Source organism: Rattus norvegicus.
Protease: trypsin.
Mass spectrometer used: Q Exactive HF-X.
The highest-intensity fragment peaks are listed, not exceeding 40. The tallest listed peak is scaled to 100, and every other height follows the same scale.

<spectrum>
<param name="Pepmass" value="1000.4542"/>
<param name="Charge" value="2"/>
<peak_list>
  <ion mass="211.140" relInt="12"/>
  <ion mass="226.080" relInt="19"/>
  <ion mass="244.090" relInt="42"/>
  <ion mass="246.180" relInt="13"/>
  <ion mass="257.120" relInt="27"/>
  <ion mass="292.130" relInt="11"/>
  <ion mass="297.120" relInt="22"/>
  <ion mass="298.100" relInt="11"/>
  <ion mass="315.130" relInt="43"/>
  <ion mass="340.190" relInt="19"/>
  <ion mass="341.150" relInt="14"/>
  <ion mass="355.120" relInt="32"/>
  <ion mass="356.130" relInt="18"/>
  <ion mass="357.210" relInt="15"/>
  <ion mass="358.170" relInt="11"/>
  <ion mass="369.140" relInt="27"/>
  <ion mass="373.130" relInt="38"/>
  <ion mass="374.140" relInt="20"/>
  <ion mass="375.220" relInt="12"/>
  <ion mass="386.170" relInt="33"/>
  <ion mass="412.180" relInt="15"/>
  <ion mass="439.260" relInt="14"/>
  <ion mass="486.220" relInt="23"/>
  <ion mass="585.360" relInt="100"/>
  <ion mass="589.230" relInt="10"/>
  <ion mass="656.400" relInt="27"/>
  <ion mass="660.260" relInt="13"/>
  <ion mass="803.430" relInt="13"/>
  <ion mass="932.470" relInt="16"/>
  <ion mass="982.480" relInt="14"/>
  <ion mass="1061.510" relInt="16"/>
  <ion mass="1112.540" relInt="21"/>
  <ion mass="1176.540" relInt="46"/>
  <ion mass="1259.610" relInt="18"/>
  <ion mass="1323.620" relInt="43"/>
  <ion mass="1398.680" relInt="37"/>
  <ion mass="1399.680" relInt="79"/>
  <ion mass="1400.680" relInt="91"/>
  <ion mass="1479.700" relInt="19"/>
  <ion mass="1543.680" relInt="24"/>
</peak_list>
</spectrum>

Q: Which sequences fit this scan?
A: AANEAGYFN[+0.9840]EEM[+15.9949]APIEVK
Probability correct: 99%

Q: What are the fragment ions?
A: 246.18 -> y2, 257.12 -> b3, 292.13 -> int. AGY, 297.12 -> int. ANE-H2O, 315.13 -> int. ANE, 357.21 -> y3-H2O, 358.17 -> a4, 369.14 -> b4-NH3, 375.22 -> y3, 386.17 -> b4, 585.36 -> y5, 656.40 -> y6, 660.26 -> b7-NH3, 803.43 -> y7, 932.47 -> y8, 1061.51 -> y9, 1112.54 -> y10-CH4SO, 1176.54 -> y10, 1259.61 -> y11-CH4SO, 1323.62 -> y11, 1479.70 -> y13-CH4SO, 1543.68 -> y13

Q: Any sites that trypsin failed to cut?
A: None present.

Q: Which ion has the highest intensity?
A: m/z 585.360 represents y5, namely the last 5 residues (PIEVK), charge 1+.

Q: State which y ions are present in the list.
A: y2, y3, y5, y6, y7, y8, y9, y10, y11 and y13.

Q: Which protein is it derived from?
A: 3-ketoacyl-CoA thiolase, mitochondrial (Acaa2, P13437), residues 192 to 209.